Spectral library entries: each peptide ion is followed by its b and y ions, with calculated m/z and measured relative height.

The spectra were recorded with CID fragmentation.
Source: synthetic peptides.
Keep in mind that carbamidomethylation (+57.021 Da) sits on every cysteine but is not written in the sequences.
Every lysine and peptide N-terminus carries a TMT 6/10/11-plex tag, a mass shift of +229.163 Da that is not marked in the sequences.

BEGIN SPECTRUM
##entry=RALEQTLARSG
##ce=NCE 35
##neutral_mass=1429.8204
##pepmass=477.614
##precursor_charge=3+
m/z (Th),Height,ion
163.071,6,y2+
193.639,10,b1++
229.158,9,b2++
252.150,1,y5++
285.700,11,b3++
302.674,2,y6++
319.172,9,y3+
350.221,100,b4++
386.271,1,b1+
390.210,44,y4+
414.250,50,b5++
431.225,1,y8++
457.308,12,b2+
464.774,40,b6++
487.767,1,y9++
503.294,39,y5+
521.316,60,b7++
523.285,2,y10++
556.835,59,b8++
570.393,4,b3+
604.341,56,y6+
699.435,7,b4+
732.400,37,y7+
827.494,6,b5+
861.442,4,y8+
928.541,2,b6+
974.527,2,y9+
END SPECTRUM

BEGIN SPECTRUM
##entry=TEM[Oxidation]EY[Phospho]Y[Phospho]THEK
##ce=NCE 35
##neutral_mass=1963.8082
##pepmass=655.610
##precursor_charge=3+
m/z (Th),Height,ion
321.692,10,y3++
331.218,6,b1+
372.216,5,y4++
376.276,54,y1+
460.260,10,b2+
493.731,6,y5++
505.318,29,y2+
607.296,73,b3+
615.246,100,y6++
642.377,16,y3+
730.756,9,b8++
736.339,9,b4+
743.425,8,y4+
753.285,5,y8++
795.277,13,b9++
817.806,4,y9++
979.368,6,b5+
986.455,3,y5+
1222.398,2,b6+
1323.445,1,b7+
END SPECTRUM

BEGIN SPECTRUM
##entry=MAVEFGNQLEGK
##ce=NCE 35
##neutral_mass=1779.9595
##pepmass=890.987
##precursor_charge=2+
m/z (Th),Height,ion
361.211,35,b1+
376.276,11,y1+
432.248,60,b2+
433.297,72,y2+
487.777,3,y7++
531.316,55,b3+
561.311,1,y8++
562.340,32,y3+
660.359,100,b4+
675.424,29,y4+
803.482,14,y5+
807.427,47,b5+
864.449,27,b6+
917.525,20,y6+
974.547,75,y7+
978.492,20,b7+
1106.550,29,b8+
1121.615,83,y8+
1219.634,20,b9+
1250.658,57,y9+
1348.677,42,b10+
1349.726,50,y10+
1405.698,10,b11+
1420.763,28,y11+
END SPECTRUM

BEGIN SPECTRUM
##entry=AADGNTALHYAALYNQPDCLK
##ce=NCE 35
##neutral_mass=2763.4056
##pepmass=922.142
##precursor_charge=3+
m/z (Th),Height,ion
301.207,6,b1+
372.244,2,b2+
376.276,23,y1+
431.239,3,y5++
487.271,13,b3+
489.360,7,y2+
495.268,1,y6++
540.785,25,b9++
544.293,1,b4+
552.289,3,y7++
622.317,33,b10++
633.821,2,y8++
649.390,13,y3+
658.336,44,b5+
690.363,2,y9++
693.354,100,b12++
749.896,69,b13++
759.383,2,b6+
761.400,2,y11++
764.417,5,y4+
830.421,8,b7+
831.428,42,b14++
842.932,10,y12++
861.470,67,y5+
888.449,38,b15++
911.461,11,y13++
943.505,21,b8+
952.479,84,b16++
968.003,4,y14++
989.529,13,y6+
1001.005,3,b17++
1003.522,5,y15++
1054.046,4,y16++
1058.518,11,b18++
1080.564,5,b9+
1103.572,20,y7+
1111.067,2,y17++
1138.534,3,b19++
1139.578,5,y18++
1195.076,8,b20++
1232.610,3,y20++
1243.627,5,b10+
1266.635,22,y8+
1314.664,5,b11+
1379.719,6,y9+
1385.701,1,b12+
1450.756,5,y10+
1498.785,2,b13+
1521.793,3,y11+
1684.857,2,y12+
END SPECTRUM